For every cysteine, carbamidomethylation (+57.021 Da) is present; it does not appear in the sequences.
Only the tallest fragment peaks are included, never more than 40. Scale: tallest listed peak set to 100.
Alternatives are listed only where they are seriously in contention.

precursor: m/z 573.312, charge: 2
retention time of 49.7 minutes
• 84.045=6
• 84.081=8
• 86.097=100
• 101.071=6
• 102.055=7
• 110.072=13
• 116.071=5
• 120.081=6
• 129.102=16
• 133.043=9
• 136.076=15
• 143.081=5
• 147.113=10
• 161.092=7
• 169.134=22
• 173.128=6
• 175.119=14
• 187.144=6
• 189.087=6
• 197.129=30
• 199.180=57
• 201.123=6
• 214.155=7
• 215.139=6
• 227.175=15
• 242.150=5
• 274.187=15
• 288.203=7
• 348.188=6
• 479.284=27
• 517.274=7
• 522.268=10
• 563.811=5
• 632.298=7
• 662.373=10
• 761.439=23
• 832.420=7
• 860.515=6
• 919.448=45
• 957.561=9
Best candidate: LISSLDQDVR
Est. probability: 99%
Calculated mass: 1144.6088 Da
Matched intensity: 50%
Bond coverage: 6 of 9
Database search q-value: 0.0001
Protein match: Uncharacterized protein (GL50803_004266, A8BUI2)
Protein positions: 431-440
Peak annotations: 84.05 Q-17 immonium; 86.10 L/I immonium; 101.07 Q immonium; 173.13 internal-IS-28; 175.12 y1; 199.18 a2; 201.12 internal-IS; 227.18 b2; 274.19 y2; 517.27 y4; 632.30 y5; 832.42 y7; 919.45 y8

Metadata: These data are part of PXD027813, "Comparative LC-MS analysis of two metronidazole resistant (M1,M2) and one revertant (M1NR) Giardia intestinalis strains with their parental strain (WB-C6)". Sample species: Giardia lamblia ATCC 50803. Recorded for this sample: material: trophozoite cells; medium: TYI-S-33; strain: WB-C6; genotype: parental, metronidazole sensitive. Protease used: trypsin. Mass spectrometer: Q Exactive Plus. Fragmentation method: HCD.